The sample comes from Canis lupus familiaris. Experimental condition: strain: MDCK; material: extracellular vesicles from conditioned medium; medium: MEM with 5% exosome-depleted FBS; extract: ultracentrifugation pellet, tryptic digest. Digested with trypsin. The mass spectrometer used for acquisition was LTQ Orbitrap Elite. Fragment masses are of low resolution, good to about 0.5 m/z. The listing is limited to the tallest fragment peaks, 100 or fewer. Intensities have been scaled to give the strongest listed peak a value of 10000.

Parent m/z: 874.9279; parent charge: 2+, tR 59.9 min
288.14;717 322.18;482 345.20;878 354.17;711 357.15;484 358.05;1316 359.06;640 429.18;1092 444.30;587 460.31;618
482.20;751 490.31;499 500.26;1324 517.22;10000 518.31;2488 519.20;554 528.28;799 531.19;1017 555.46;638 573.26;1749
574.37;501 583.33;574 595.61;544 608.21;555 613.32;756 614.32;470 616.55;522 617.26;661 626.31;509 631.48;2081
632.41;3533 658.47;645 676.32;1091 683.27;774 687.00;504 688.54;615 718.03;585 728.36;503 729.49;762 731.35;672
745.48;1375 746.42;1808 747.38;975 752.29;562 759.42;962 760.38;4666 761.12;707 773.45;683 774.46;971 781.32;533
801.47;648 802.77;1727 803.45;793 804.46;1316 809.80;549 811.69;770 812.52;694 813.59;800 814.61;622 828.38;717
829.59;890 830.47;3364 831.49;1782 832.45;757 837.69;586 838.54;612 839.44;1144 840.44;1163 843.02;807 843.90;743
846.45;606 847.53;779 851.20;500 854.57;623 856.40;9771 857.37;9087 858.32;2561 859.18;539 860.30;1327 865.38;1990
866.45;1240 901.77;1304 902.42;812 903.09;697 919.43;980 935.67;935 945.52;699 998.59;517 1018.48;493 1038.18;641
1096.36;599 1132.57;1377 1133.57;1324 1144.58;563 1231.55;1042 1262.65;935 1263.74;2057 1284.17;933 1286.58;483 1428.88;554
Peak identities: y3-NH3 288.14 | a4 490.31 | b4-H2O 500.26 | b5 617.26 | y7 676.32 | b6 731.35 | y8 804.46 | b7 830.47 | b7 13C 831.49 | y9-NH3 902.42 | y9 919.43 | b8 945.52 | y10 1018.48 | y11 1132.57 | b10 1144.58 | y12 1231.55
Candidate: (+57.02)-SPFEVNVDKAQGDASK [55%]; else SPFE(+57.02)VNVDKAQGDASK [10%]
The site of the modification is ambiguous.